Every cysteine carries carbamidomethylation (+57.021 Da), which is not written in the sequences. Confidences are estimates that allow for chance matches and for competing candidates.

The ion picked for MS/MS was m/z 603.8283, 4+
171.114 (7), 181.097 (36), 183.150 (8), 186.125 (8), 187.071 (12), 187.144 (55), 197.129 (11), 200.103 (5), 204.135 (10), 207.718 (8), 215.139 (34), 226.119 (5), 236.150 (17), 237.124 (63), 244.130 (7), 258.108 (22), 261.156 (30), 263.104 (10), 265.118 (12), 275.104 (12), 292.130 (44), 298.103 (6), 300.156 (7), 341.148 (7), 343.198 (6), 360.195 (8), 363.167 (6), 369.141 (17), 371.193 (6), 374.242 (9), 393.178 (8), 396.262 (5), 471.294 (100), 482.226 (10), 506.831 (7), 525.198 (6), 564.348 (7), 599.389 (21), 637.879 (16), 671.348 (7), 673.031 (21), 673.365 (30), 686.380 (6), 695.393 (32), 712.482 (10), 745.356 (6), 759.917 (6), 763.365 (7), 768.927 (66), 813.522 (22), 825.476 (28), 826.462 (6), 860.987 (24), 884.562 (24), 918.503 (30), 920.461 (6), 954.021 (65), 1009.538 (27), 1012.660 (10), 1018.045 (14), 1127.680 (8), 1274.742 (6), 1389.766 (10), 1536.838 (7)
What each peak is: no ion series assigned
Proposed sequence: unknown

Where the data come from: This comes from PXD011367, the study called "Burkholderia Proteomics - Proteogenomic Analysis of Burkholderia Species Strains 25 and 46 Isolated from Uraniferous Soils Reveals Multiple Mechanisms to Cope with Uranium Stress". Species sampled: Burkholderia sp. H5.7(2011). Experimental condition: strain: SRS-46; genome: SAMN08567954; material: cells; treatment: uranyl nitrate; dose: 1000 µM uranium; time: 1 day; medium: 4 M medium with 0.04% yeast extract. Protein cleavage by trypsin. Acquired on Q Exactive.